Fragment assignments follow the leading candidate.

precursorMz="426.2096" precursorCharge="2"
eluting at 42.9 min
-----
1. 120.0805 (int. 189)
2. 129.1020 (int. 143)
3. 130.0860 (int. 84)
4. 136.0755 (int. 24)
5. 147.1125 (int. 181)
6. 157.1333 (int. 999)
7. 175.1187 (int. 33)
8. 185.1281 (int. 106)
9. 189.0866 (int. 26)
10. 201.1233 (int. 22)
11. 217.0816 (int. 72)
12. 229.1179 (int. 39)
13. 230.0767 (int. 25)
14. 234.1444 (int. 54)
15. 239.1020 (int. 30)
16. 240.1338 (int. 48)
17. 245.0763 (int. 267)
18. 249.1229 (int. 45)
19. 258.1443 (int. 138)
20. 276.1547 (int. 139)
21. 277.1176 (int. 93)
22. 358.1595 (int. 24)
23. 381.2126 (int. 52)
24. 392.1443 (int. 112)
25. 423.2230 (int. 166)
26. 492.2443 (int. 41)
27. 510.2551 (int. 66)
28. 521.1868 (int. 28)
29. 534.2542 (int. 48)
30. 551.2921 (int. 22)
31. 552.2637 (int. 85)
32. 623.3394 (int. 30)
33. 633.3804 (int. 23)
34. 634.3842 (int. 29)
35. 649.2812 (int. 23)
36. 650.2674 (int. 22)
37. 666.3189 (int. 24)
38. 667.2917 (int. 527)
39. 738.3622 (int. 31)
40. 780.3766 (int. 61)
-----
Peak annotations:
mz,ion
147.1125,y1
276.1547,y2
423.2230,y3
552.2637,y4
667.2917,y5
780.3766,y6
185.1281,b2
129.1020,y1-H2O
130.0860,y1-NH3
258.1443,y2-H2O
534.2542,y4-H2O
649.2812,y5-H2O
650.2674,y5-NH3
157.1333,a2
201.1233,internal ID-CO
217.0816,internal DE-CO
229.1179,internal ID
245.0763,internal DE
249.1229,internal EF-CO
277.1176,internal EF
358.1595,internal IDE
392.1443,internal DEF
521.1868,internal DEFE
120.0805,imm. F
Likeliest peptide: AIDEFEK 99%
Modified residues: none; Chemical formula: C38H58N8O14; Calculated monoisotopic mass: 850.4072 Da; Precursor error: -3.1 ppm; Backbone bonds with an ion: 6 of 6; Measured neutral mass: 850.405 Da

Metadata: This sample is of Marchantia polymorpha origin. Proteins were proteolysed with trypsin. Recorded with HCD fragmentation (instrument: Orbitrap Exploris 480).